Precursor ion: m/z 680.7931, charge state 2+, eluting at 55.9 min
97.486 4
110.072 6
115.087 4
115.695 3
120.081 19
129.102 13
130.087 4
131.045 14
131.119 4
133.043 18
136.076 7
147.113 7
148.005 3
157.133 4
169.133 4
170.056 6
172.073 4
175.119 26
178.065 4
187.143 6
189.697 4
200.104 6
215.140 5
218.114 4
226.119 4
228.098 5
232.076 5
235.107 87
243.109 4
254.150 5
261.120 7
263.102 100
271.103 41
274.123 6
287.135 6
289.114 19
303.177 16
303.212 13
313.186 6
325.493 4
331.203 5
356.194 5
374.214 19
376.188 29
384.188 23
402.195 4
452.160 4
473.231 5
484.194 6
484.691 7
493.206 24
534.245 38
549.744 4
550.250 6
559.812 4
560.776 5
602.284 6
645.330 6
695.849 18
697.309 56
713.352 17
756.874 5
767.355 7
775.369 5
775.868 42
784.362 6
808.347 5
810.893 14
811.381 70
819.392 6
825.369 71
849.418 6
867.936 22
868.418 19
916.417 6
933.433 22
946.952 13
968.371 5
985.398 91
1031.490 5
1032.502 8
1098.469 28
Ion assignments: y1 +R at 175.119, y2 +Q at 303.177, y3 +A at 374.214, y4 +C(cam) at 534.245, y5 +Y at 697.309, y6 +Q at 825.369, y7 +C(cam) at 985.398, y7^2 at 493.206, y8^2 +L at 549.744, b2 +DF at 263.102, b3 +L at 376.188, y6-NH3 at 808.347, y7-NH3 at 968.371, y7-NH3^2 at 484.691, a2 at 235.107, internal AQ at 200.104, internal C(cam)A at 232.076, internal LC(cam) at 274.123, internal C(cam)QY at 452.160, imm. F at 120.081, imm. C(cam) at 133.043, imm. Y at 136.076
Best candidate: DFLC(cam)QYC(cam)AQR
Reliability: 99%
PTMs: carbamidomethylation on C4 and carbamidomethylation on C7; Calculated monoisotopic mass: 1359.5700 Da; Bonds covered: 8 of 9; Residues whose order the peaks leave open: D1-F2

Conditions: The sample was taken from Homo sapiens. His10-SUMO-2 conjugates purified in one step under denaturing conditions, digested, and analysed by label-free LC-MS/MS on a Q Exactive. Experimental condition: strain: U2OS; treatment: hydroxyurea; time: 2 h; extract: His10-SUMO-2 conjugate purification (denaturing). Peptides were generated by digestion with trypsin. Acquired with HCD fragmentation.